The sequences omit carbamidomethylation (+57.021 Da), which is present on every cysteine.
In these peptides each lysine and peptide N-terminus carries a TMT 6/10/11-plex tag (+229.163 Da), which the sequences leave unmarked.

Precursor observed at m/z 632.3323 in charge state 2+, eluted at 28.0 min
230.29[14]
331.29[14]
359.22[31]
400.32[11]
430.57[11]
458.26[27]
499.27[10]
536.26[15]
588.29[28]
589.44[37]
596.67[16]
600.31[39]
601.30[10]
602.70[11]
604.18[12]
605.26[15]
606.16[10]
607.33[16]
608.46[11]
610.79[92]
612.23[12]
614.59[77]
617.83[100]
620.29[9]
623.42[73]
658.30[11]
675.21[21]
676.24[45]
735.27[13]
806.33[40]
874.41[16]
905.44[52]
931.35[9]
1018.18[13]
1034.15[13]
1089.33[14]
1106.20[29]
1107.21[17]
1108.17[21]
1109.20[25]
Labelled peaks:
* 588.29 = y6
* 675.21 = y7 +S
* 806.33 = y8 +M
* 905.44 = y9 +V
* 359.22 = b1 +E
* 458.26 = b2 +V
* 589.44 = b3 +M
* 676.24 = b4 +S
* 874.41 = b6 +PT
* 931.35 = b7 +G
* 331.29 = a1
* 658.30 = b4-H2O or y7-NH3
* 623.42 = parent-H2O++
Peptide matches:
  EVMSPTGSAR (prob. 0.99)
PTMs: only the fixed ones | Calculated monoisotopic mass: 1262.6492 Da | Precursor mass error: +0.7 ppm | Share of listed intensity explained: 39% | Bond coverage: 6 of 9 | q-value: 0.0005 | Order not shown by the fragments: P5-T6, S8-R10

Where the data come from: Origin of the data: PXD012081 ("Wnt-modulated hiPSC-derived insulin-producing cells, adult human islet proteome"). The sample originates from Homo sapiens. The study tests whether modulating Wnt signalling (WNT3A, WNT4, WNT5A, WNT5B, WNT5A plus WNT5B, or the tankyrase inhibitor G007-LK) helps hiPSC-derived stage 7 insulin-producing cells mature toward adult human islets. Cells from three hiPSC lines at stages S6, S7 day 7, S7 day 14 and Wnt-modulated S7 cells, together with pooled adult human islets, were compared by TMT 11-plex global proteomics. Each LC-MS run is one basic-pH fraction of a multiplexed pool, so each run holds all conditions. Enzymatic digestion was performed using trypsin. Instrument used: Orbitrap Fusion. Fragmentation used: CID. The fragment scans are low resolution (about ±0.5 m/z).